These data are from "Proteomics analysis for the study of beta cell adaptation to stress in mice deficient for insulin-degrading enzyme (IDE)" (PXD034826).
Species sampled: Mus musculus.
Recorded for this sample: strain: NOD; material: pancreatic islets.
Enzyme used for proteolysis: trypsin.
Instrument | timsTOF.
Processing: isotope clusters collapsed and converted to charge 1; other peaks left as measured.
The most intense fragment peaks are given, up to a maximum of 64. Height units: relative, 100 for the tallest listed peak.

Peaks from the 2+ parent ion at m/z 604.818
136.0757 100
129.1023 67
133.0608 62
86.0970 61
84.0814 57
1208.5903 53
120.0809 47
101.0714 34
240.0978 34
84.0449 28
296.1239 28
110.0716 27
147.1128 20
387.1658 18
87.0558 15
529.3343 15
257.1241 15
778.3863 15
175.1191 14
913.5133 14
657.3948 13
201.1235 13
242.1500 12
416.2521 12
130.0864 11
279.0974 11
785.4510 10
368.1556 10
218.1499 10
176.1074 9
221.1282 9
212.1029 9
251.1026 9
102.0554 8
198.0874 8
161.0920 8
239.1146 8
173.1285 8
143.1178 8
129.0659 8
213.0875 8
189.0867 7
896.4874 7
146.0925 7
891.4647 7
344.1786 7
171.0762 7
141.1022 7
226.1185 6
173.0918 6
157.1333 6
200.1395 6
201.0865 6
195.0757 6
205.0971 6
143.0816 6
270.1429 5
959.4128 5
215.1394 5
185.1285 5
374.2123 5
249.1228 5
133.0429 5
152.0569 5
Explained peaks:
133.0608 → y1 +N
296.1239 → y2 +Y
416.2521 → b4
529.3343 → b5 +L
657.3948 → b6 +Q
785.4510 → b7 +Q
913.5133 → b8 +Q
279.0974 → y2-NH3
896.4874 → b8-NH3
84.0449 → immonium Q-NH3
84.0814 → immonium K-NH3
86.0970 → immonium L/I
87.0558 → immonium N
101.0714 → immonium Q
136.0757 → immonium Y
Rank 1: KSTVLQQQYN
Conf.: 0.99
Other possibilities: none
Modifications: none | Formula: C52H85N15O18 | Bonds covered: 6 of 9 | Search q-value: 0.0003 | Taxon: Mus musculus | Termini: one end was not made by the enzyme